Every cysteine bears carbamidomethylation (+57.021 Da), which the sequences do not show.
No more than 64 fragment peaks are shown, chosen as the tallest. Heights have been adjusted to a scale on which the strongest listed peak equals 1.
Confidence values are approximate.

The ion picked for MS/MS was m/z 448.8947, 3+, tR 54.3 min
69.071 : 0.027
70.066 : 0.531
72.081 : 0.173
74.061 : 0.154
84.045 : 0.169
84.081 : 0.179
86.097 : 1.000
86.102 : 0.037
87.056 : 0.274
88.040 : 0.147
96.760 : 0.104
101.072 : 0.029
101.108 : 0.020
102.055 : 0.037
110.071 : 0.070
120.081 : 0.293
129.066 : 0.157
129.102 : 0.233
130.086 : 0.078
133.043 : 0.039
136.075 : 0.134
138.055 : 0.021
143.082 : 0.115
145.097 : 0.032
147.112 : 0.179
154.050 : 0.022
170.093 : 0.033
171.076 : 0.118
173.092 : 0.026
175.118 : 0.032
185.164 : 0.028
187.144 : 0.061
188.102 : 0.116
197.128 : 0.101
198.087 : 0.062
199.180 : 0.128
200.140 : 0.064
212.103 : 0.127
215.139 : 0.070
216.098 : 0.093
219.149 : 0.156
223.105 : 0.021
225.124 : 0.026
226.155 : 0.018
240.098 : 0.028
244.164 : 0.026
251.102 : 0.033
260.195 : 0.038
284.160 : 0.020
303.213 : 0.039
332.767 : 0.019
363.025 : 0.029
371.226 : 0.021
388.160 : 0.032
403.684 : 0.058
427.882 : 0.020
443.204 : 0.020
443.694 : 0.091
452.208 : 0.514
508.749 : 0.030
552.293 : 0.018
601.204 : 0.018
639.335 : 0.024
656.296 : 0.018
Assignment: NTIIPNCNDRK
ID confidence: high, 95%
Explained intensity: 64%; Backbone bonds with an ion: 6 of 10; Source protein: Expressed protein (TRIADDRAFT_64322, B3SA61); Stretches of unproven order: N1-T2, N6-D9
Explained peaks: immonium L/I (86.097) | immonium P (70.066) | y7++ (452.208) | a1 (87.056) | y1-H2O (129.102) | immonium K-NH3 (84.081) | y1 (147.112) | y1++ (74.061) | immonium D (88.040) | internal-PN (212.103) | a2 (188.102) | internal-TI-H2O (197.128) | b2 (216.098) | y7-NH3++ (443.694) | y1-NH3 (130.086) | internal-TI (215.139) | b2-H2O (198.087) | internal-TI-CO (187.144) | y6++ (403.684) | immonium C(cam) (133.043) | y2 (303.213) | y8++ (508.749) | immonium K (101.108) | y7-H2O++ (443.204) | internal-PNCND (601.204)

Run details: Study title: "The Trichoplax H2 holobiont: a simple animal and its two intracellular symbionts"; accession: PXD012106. Species of origin: Trichoplax sp. H2. The sample: material: whole animals. Proteolysis was carried out with trypsin. The peptide ions were fragmented by HCD; the mass spectrometer was Q Exactive.